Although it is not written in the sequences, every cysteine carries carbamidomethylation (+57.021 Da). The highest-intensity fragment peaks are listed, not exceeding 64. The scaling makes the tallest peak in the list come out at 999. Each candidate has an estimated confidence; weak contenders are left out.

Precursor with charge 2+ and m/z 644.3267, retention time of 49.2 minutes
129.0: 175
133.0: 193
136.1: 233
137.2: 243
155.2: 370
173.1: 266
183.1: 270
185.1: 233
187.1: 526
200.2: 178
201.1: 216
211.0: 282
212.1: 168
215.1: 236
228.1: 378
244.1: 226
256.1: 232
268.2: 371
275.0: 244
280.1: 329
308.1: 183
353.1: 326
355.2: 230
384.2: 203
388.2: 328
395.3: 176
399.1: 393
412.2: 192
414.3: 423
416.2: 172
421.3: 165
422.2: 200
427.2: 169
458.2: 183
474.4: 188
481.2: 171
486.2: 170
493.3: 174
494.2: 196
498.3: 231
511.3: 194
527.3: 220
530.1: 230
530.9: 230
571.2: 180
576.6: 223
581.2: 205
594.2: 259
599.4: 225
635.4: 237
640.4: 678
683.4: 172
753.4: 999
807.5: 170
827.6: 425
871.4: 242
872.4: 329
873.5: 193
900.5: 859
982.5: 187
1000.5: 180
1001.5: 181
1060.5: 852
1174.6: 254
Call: LNCFLEQDLK[Label:13C(6)15N(2)]
Conf.: almost certain
Modifications: a heavy SILAC label on K10 | Formula: C50[13C]6H90N12[15N]2O18S | Monoisotopic mass: 1286.6420 Da | Explained intensity: 37% | Cleavages seen: 8 of 9 | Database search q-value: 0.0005
Assigned peaks: y1-H2O 137.2 | y1 155.2 | a2 200.2 | b2-NH3 211.0 | b2 228.1 | y2 268.2 | b3 388.2 | y4-H2O 493.3 | y4 511.3 | y8++ 530.9 | precursor-H2O++ 635.4 | y5 640.4 | y6 753.4 | y7 900.5 | y8 1060.5 | y9 1174.6

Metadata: The biological material was derived from Homo sapiens. Recorded for this sample: strain: HEK293 Flp-In T-REx; material: whole cell lysate; medium: SILAC DMEM high glucose with 10% dialyzed FBS; time: 72 h after siRNA transfection; silac mix: TRABD siRNA versus non-targeting siRNA. Proteolytic enzyme: trypsin. MS/MS on Orbitrap Ascend, fragmentation by HCD. Fragment masses are of low resolution, good to about 0.5 m/z.